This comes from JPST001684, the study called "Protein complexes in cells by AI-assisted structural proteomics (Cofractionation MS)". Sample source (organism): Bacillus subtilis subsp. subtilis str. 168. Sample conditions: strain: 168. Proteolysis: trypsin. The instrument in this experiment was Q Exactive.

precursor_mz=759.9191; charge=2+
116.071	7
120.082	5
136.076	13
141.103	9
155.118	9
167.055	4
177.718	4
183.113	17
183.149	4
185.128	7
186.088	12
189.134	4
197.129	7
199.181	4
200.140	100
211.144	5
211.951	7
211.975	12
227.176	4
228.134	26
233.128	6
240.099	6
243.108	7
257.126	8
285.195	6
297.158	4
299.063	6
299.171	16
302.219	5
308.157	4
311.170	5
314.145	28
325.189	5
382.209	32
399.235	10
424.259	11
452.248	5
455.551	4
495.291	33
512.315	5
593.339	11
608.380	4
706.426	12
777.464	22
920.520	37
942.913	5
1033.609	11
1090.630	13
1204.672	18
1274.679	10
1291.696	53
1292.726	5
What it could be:
#1 NISNGLE[+14.0157]AIQYLR[+14.0157], strong
Mods: methylation on E7 and methylation on R13; Error: +2.3 ppm; Cleavages seen: 10 of 12; Taxon: Bacillus subtilis; Neutral mass: 1517.824 Da
Ion assignments: {"136.08": "Imm-Y", "185.13": "internal-AI", "189.13": "y1+", "200.14": "a2+", "228.13": "b2+", "285.20": "y2-NH3+", "297.16": "b3-H2O+", "302.22": "y2+", "452.25": "y7-NH3++", "593.34": "y4+", "706.43": "y5+", "777.46": "y6+", "920.52": "y7+", "1033.61": "y8+", "1090.63": "y9+", "1204.67": "y10+", "1274.68": "y11-NH3+", "1291.70": "y11+"}